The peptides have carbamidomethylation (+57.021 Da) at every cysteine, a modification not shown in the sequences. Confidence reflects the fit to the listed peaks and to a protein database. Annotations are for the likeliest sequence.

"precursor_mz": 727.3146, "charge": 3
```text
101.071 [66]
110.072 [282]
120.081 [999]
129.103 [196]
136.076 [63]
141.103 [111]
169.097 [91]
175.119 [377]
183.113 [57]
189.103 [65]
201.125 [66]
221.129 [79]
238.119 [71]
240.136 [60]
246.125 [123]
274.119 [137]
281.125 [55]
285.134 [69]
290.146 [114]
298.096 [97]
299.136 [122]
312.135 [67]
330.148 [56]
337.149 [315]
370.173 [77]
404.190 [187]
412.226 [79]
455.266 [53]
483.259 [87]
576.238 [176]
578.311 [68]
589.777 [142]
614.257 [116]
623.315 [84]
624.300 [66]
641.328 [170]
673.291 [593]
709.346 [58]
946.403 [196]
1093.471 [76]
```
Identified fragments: 404.190 [y3], 589.777 [y9(2+)], 673.291 [y10(2+)], 129.103 [y1-18], 624.300 [y10-98(2+)], 101.071 [Q immonium], 120.081 [F immonium], 136.076 [Y immonium]
Putative IDs:
* VQFVPPS(+79.97)S(+79.97)PTEQYRPCK (55%)
Neutral mass: 2178.922 Da

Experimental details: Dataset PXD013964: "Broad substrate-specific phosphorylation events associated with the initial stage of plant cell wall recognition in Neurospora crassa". The sample comes from Neurospora crassa. The protease used was trypsin. The data come from Q Exactive.